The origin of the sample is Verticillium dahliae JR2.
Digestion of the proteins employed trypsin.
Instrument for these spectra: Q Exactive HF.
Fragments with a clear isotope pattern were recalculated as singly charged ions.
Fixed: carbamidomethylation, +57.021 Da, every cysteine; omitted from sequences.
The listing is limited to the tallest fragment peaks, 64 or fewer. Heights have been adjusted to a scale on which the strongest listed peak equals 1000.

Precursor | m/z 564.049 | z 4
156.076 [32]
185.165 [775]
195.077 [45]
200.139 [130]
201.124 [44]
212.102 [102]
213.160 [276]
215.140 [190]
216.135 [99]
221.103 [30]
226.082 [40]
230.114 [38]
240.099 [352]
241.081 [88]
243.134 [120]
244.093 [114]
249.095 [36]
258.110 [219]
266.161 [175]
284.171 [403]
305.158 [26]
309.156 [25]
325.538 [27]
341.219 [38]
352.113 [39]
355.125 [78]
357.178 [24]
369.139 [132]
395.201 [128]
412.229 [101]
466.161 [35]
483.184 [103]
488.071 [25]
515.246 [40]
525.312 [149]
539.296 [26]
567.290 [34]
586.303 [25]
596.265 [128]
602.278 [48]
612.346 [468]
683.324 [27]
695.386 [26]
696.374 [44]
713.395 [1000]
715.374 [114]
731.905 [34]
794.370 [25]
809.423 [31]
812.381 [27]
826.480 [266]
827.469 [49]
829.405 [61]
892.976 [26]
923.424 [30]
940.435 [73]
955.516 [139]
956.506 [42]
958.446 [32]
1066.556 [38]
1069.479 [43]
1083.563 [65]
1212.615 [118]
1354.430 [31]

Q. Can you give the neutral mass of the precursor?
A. (m/z − 1.00728) × 4 = 2252.167 Da.

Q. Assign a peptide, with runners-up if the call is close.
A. {"VLEQENLSKEQEITSLQHK": 0.99}

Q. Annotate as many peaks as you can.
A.
713.40	y6
185.17	a2
612.35	y5
284.17	y2
240.10	int EQ-H2O
213.16	b2
826.48	y7
258.11	int EQ
215.14	int IT
266.16	y2-H2O
525.31	y4
955.52	y8
395.20	y3-NH3
243.13	int LE
1212.62	y10
244.09	int EN
412.23	y3
216.14	int SK
1083.56	y9
696.37	y6-NH3
201.12	int LS
956.51	y16++
515.25	int KEQE
226.08	int EN-H2O
230.11	int EQ-CO
1066.56	y9-NH3
695.39	y6-H2O
357.18	int ENL

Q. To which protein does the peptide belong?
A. Tropomyosin (BJF96_g1428, A0A2J8D5W4), residues 31 to 49.

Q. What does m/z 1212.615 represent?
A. For m/z 1212.615, the assignment is y10: the last 10 residues (EQEITSLQHK), charge 1+.

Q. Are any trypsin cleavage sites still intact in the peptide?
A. Uncut after K9; total 1.

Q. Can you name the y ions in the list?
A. y2, y3, y4, y5, y6, y7, y8, y9, y10 and y16.